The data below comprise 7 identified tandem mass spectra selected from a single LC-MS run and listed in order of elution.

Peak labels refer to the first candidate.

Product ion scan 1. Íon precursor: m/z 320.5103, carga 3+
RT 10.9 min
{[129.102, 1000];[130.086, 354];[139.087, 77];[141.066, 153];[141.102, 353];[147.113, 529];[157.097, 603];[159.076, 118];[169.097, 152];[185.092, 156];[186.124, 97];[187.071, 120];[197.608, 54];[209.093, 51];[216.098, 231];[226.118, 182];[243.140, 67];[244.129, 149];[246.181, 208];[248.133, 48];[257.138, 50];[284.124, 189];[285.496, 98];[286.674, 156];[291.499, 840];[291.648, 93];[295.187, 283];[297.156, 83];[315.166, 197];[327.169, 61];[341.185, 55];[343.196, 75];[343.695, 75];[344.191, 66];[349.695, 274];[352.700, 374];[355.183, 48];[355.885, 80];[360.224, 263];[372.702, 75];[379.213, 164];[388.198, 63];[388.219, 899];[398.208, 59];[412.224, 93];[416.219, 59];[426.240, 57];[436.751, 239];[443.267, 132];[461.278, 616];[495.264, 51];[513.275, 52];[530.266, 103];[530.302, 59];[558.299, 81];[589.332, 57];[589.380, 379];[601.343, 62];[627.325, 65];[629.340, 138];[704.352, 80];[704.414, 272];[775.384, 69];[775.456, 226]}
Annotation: y1 147.113, y2 246.181, y3 360.224, y5++ 295.187, y6++ 352.700, y7++ 388.219, y8+++ 291.499, b2 185.092, y1-H2O 129.102, y1-NH3 130.086, y3-NH3 343.196, y5-NH3++ 286.674, y6-H2O++ 343.695, y6-NH3++ 344.191, y7-H2O++ 379.213, b6-H2O++ 291.648, a2 157.097, internal PA-CO 141.102, internal AD-CO 159.076, internal PA 169.097, internal AD 187.071, internal TN 216.098, internal DK 244.129, internal PAD 284.124, internal ADK 315.166
Putative peptide: SPADKTNVK (near certain)
Cleavages seen: 7 of 8
Precursor neutral mass: 958.509 Da

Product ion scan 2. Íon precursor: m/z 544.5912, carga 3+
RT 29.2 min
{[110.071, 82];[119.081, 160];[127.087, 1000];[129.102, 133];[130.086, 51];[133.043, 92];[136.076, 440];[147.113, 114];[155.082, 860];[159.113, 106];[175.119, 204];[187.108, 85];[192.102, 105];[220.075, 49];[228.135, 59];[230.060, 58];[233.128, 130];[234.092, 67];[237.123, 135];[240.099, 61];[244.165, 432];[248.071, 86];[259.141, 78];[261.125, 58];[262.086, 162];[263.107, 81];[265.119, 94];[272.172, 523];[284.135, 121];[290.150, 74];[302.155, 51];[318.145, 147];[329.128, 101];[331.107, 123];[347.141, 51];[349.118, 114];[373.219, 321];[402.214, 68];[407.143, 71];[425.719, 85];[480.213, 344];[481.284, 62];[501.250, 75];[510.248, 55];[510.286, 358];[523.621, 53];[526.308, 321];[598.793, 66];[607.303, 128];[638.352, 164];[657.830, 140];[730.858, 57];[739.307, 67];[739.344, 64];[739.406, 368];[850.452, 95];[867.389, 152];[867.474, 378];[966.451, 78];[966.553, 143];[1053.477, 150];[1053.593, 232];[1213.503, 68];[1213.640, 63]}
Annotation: y1 175.119, y2 272.172, y3 373.219, y12++ 739.344, b2 155.082, b3 318.145, a2 127.087, a3 290.150, internal C[+57.0215]SV-H2O 329.128, internal TC[+57.0215]S-H2O 331.107, internal C[+57.0215]SV 347.141, internal TC[+57.0215]S 349.118, immonium H 110.071, immonium C(cam) 133.043, immonium Y 136.076
Putative peptide: GPYTC[+57.0215]SVQTQHTPR (very likely)
Cleavages seen: 5 of 13
Precursor neutral mass: 1630.752 Da

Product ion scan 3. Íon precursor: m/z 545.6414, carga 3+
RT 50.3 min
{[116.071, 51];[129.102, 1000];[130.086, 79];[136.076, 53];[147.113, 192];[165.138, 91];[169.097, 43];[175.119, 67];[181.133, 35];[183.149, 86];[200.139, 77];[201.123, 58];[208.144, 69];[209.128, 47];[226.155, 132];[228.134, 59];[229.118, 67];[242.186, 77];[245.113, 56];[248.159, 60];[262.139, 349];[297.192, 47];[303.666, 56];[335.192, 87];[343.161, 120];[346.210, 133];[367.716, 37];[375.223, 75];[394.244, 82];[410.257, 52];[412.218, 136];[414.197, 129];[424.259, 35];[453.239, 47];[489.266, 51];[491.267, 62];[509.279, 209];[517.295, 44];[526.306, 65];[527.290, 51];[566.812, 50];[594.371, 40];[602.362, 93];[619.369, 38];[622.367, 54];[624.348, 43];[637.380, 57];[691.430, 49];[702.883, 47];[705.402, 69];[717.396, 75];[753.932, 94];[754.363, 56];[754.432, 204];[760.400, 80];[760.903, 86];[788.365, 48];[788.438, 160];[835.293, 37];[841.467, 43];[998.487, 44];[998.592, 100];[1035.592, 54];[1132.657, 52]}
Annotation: y2 262.139, y3 375.223, y4 489.266, b2 226.155, b4 394.244, b7++ 367.716, b8++ 424.259, b10++ 517.295, y2-NH3 245.113, y9-NH3++ 491.267, b2-H2O 208.144, b2-NH3 209.128, b7-NH3 717.396, internal PAK 297.192, internal DLN 343.161, internal PAKD 412.218, internal ADLN 414.197
Putative peptide: KPPAKDPLADLNIKD (near certain)
Cleavages seen: 8 of 14
Precursor neutral mass: 1633.902 Da

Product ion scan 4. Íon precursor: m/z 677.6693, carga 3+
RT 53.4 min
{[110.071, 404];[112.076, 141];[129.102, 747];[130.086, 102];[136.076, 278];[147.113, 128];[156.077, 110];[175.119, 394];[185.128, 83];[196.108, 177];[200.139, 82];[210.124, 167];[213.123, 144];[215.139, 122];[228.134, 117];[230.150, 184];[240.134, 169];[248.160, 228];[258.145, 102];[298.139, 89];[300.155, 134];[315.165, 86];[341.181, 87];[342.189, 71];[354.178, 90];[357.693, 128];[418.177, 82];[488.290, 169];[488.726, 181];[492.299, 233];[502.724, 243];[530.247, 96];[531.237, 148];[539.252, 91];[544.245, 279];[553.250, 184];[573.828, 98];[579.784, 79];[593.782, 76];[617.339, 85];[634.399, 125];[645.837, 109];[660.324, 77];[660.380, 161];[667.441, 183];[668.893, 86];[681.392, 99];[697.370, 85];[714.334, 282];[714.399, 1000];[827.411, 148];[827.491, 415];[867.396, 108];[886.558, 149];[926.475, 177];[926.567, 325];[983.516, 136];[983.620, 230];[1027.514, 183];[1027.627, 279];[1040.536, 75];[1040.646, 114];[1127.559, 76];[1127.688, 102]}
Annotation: y1 175.119, y4 488.290, y6++ 357.693, b8++ 502.724, b9++ 553.250, y5-H2O++ 300.155, y10-H2O++ 573.828, b9-H2O++ 544.245, b10-H2O++ 593.782, internal PEA 298.139, immonium H 110.071, immonium Y 136.076
Putative peptide: RTC[+57.0215]AYTNHTVLPEALER (very likely)
Cleavages seen: 5 of 16
Precursor neutral mass: 2029.986 Da

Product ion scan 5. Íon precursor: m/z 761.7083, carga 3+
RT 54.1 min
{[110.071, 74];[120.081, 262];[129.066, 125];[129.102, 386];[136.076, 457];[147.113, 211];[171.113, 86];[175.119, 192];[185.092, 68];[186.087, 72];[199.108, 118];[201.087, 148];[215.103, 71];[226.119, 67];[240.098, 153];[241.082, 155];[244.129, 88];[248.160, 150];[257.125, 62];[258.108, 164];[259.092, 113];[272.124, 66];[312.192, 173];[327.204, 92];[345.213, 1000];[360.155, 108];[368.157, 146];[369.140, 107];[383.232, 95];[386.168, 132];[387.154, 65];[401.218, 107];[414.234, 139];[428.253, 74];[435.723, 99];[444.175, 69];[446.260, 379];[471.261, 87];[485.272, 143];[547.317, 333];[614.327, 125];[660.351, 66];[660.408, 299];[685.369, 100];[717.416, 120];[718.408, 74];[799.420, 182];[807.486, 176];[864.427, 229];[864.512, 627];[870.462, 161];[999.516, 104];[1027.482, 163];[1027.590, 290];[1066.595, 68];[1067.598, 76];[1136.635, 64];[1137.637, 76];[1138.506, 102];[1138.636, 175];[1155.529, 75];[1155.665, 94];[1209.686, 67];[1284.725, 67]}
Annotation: y1 147.113, y2 248.160, y3 345.213, y4 446.260, b2 215.103, b4 414.234, b5 485.272, b10++ 435.723, y1-H2O 129.102, y3-H2O 327.204, y4-H2O 428.253, b4-NH3++ 199.108, internal AGG 186.087, internal EAG-H2O 240.098, internal AGGA 257.125, internal EAG 258.108, internal AAE 272.124, internal YGF 368.157, immonium F 120.081, immonium Y 136.076
Putative peptide: VDKAAEAGGAEEQYGFLTTPTK (very likely)
Cleavages seen: 8 of 21
Precursor neutral mass: 2282.103 Da

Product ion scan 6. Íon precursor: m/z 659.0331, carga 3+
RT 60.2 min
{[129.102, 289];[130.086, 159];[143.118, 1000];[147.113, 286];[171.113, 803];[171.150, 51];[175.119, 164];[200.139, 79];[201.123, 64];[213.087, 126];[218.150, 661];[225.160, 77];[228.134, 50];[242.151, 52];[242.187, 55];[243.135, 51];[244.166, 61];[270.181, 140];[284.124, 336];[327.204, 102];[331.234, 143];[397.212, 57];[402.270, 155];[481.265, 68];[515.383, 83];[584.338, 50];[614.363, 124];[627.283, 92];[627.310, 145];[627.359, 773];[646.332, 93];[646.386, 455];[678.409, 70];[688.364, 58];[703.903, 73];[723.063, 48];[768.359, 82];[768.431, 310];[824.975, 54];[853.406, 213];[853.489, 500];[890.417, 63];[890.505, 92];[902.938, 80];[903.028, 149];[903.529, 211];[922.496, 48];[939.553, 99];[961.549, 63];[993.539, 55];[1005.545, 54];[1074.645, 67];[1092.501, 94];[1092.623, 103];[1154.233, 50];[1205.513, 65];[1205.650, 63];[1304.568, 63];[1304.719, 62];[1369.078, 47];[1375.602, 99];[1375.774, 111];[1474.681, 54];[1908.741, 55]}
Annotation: y1 147.113, y2 218.150, y3 331.234, y4 402.270, b2 171.113, b3 270.181, b4 327.204, y1-H2O 129.102, y1-NH3 130.086, y2-H2O 200.139, y2-NH3 201.123, a2 143.118, a3 242.187, internal PDA 284.124
Putative peptide: AVVGIEDPVRPEVPDAIAK (very likely)
Cleavages seen: 7 of 18
Precursor neutral mass: 1974.077 Da

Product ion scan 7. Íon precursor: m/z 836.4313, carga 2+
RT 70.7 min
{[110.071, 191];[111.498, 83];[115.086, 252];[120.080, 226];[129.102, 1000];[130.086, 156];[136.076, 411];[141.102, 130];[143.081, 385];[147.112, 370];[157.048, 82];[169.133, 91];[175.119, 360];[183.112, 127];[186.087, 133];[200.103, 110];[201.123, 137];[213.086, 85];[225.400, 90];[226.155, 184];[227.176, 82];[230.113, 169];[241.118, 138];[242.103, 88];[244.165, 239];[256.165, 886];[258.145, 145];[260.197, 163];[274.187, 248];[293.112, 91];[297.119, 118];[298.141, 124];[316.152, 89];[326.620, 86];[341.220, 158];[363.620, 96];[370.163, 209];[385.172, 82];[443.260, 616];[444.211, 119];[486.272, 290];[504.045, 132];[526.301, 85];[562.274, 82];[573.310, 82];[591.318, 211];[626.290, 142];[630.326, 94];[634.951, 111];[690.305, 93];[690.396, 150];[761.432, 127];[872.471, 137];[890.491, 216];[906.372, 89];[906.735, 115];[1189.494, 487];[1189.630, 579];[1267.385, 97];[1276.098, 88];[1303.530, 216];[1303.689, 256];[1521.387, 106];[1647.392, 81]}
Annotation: y1 175.119, y2 274.187, b1 143.081, b2 256.165, a1 115.086, internal AVS 258.145, internal LIN 341.220
Putative peptide: [+43.0058]-VLINPSDEAVSTEVR (very likely)
Cleavages seen: 4 of 14
Precursor neutral mass: 1670.848 Da

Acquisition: The sample derives from Homo sapiens. Sample details: clinical group: histologically normal; time: adult; material: frontal cortex; extract: basic reversed-phase peptide fractionation; method: basic reversed-phase fractionation, LTQ Orbitrap Elite; fraction: 22. Fragment ions were generated by HCD.